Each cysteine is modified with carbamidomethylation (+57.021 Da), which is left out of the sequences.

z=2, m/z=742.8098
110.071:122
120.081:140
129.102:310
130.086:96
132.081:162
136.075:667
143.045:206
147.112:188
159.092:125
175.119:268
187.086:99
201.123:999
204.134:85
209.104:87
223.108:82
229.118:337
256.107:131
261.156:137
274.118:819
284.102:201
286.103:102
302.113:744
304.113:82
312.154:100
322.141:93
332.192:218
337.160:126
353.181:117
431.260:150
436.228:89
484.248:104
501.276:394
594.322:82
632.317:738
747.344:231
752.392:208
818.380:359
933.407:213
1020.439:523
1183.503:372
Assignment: N[+0.9840]WYSDADMPASAR
Confidence: 0.98
Lower-ranked matches: none found
Molecular formula: C63H89N17O23S
Calculated monoisotopic mass: 1483.6038 Da
Error: +0.8 ppm
Cleavages seen: 8 of 12
Precursor neutral mass: 1483.605 Da
Order not shown by the fragments: N1-W2, P9-A12
Peaks accounted for:
175.119	y1
501.276	y5
632.317	y6
747.344	y7
818.380	y8
933.407	y9
1020.439	y10
1183.503	y11
302.113	b2
484.248	y5-NH3
284.102	b2-H2O
274.118	a2
136.075	imm. Y
159.092	imm. W

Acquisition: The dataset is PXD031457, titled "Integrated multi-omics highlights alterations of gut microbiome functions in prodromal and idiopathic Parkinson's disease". The protease used was trypsin. Recorded on Q Exactive HF.